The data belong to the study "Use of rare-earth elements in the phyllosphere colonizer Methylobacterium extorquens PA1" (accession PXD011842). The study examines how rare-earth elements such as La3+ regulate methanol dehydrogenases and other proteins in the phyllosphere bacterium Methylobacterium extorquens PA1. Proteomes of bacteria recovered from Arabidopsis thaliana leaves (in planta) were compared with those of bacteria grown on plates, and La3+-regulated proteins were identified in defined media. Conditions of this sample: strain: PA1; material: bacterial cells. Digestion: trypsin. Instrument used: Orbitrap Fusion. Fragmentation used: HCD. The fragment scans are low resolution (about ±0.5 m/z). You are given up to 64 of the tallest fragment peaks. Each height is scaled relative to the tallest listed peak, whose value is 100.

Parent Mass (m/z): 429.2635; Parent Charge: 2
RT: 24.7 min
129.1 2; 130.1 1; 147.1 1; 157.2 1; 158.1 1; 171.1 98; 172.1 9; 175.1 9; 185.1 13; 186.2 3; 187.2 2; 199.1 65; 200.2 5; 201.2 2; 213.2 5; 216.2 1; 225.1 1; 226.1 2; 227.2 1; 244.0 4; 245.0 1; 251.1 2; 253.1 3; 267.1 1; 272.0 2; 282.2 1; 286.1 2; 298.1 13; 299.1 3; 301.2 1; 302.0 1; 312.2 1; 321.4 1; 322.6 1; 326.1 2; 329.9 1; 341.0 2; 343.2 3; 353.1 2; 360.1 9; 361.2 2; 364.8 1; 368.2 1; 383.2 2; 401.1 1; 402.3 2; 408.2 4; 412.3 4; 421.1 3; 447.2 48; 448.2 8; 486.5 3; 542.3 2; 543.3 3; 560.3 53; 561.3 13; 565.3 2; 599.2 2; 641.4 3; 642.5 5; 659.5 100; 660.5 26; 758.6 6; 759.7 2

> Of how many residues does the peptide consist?
Residue count: 8.

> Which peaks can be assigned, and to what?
{"175.1": "y1 +R", "360.1": "y3 +GQ", "447.2": "y4 +S", "560.3": "y5 +L", "659.5": "y6 +V", "758.6": "y7 +V", "199.1": "b2 +VV", "298.1": "b3 +V", "286.1": "y2-NH3", "343.2": "y3-NH3", "542.3": "y5-H2O", "543.3": "y5-NH3", "641.4": "y6-H2O", "171.1": "a2", "361.2": "y3 13C", "448.2": "y4 13C", "561.3": "y5 13C", "660.5": "y6 13C", "759.7": "y7 13C"}

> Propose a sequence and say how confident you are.
#1 VVVLSGQR (0.99)

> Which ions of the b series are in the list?
b2 and b3.